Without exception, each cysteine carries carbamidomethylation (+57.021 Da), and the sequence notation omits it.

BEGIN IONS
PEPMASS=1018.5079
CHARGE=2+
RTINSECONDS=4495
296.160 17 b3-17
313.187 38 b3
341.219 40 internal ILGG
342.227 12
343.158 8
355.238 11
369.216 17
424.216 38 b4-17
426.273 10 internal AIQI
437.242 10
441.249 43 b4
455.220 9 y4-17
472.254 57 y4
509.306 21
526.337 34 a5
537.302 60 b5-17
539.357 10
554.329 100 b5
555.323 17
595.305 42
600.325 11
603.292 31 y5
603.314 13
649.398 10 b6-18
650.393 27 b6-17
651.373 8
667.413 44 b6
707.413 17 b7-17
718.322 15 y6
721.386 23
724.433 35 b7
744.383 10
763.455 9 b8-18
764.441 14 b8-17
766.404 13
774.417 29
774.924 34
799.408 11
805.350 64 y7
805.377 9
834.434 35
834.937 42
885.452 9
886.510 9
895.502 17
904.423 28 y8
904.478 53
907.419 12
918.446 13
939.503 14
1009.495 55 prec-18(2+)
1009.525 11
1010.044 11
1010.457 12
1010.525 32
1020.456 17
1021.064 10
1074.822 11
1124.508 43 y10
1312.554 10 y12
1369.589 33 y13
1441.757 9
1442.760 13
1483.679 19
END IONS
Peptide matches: {"QAIQILGGMGYVSDMPAER": 0.99}
Formula: C87H142N24O28S2 | Calculated monoisotopic mass: 2034.9867 Da | Matched intensity: 57% | Bonds covered: 11 of 18 | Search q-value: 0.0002 | Measured neutral mass: 2035.001 Da | Peptide ends: one end was not made by the enzyme | Residues the ladder does not order: Q1-I3, G8-M9, G10-Y11, P16-R19

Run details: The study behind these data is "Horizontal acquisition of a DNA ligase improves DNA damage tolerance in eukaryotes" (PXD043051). The sample was prepared from Adineta vaga. The sample: material: whole animal soluble protein extract. Protein digestion was performed with trypsin. What were the spectra measured on? timsTOF Pro.